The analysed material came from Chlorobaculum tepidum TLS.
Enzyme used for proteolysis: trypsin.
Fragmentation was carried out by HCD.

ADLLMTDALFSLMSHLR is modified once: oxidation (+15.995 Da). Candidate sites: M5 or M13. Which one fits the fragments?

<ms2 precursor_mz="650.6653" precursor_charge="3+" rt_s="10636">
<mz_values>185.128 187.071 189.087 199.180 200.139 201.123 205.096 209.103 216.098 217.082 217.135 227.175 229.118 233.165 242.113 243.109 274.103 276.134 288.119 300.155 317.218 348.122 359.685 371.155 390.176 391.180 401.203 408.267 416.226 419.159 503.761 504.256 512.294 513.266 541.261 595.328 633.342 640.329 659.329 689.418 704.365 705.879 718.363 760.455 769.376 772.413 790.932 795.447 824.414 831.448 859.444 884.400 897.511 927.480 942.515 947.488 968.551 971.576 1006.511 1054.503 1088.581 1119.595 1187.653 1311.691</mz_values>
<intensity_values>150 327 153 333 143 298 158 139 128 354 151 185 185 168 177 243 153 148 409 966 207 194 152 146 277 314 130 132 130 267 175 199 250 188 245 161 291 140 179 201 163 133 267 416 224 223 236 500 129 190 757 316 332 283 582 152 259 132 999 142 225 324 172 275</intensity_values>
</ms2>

The modified site is M13, giving ADLLMTDALFSLM(+15.99)SHLR. ion(s): y(7) at 859.444, y(8) at 1006.511 and y(9) at 1119.595 | fits: M13 | does not fit: M5.

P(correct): 99%
Annotation: b(2) at 187.071 | int(TDA) at 288.119 | b(3) at 300.155 | int(MTD) at 348.122 | int(TDAL) at 401.203 | int(MTDA) at 419.159 | y(8)++ at 503.761 | y(4) at 512.294 | y(5)-CH4SO at 595.328 | y(5) at 659.329 | y(13)++ at 769.376 | y(6) at 772.413 | y(7)-CH4SO at 795.447 | y(7) at 859.444 | y(8)-CH4SO at 942.515 | y(8) at 1006.511 | y(9) at 1119.595